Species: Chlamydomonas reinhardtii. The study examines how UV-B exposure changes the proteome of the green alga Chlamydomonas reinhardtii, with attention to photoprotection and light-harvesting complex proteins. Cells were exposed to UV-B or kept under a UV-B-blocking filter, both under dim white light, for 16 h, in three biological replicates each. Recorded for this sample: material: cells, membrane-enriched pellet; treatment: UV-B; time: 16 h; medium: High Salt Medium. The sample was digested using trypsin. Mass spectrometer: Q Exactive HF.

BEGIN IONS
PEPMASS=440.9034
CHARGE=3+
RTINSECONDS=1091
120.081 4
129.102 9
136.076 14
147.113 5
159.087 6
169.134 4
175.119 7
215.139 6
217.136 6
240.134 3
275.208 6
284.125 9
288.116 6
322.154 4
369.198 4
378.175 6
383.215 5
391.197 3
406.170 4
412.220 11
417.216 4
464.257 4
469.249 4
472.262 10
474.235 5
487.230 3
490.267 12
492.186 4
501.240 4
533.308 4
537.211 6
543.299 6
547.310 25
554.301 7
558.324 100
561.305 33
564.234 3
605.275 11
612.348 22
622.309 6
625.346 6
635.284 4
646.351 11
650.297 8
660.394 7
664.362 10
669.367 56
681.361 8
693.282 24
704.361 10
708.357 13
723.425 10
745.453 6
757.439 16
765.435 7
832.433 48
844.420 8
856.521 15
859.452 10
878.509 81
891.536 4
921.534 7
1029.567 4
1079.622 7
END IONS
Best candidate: AAALERGYDLNK, 0.55; else IMGANYIPGEKK, 0.10
Peak assignments, taking the likeliest candidate: y1-H2O at 129.102; immonium Y at 136.076; y1 at 147.113; b9++ at 474.235; y9++ at 554.301; b6 at 612.348; b7 at 669.367; b8 at 832.433